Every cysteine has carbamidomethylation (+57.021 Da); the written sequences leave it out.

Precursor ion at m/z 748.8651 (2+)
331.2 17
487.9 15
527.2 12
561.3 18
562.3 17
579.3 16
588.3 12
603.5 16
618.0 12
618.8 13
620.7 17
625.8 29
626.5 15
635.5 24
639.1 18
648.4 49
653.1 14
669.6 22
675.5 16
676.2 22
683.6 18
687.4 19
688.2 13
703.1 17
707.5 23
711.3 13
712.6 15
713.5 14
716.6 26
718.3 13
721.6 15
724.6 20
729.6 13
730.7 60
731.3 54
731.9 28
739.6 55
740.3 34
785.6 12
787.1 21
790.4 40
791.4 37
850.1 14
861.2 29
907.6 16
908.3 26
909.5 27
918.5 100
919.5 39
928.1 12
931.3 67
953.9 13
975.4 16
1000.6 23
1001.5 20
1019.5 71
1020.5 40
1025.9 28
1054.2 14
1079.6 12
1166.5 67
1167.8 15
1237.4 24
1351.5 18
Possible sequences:
#1 SNEFTGADSSQLLK - firm
Formula: C63H101N17O25; Cleavages seen: 8 of 13; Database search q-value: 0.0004; Protein match: Uncharacterized protein (KP509_34G032800, A0A8T2QK43); Location: 1062-1075; Taxon: Ceratopteris richardii; Precursor neutral mass: 1495.716 Da
What each peak is: 588.3: y5, 675.5: y6, 790.4: y7, 918.5: y9, 1019.5: y10, 1166.5: y11, 648.4: y12^2+, 331.2: b3, 579.3: b5, 909.5: b9, 1237.4: b12, 561.3: b5-H2O, 739.6: parent-H2O^2+, 919.5: y9 13C, 1020.5: y10 13C

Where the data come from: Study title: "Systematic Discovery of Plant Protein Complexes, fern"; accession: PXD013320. Organism(s): Ceratopteris richardii. Sample details: run type: fraction series; material: frond extract; extract: native extract, size exclusion chromatography. The digesting enzyme was trypsin. Instrument | Orbitrap Fusion. Expect fragment mass errors of up to 0.5 m/z.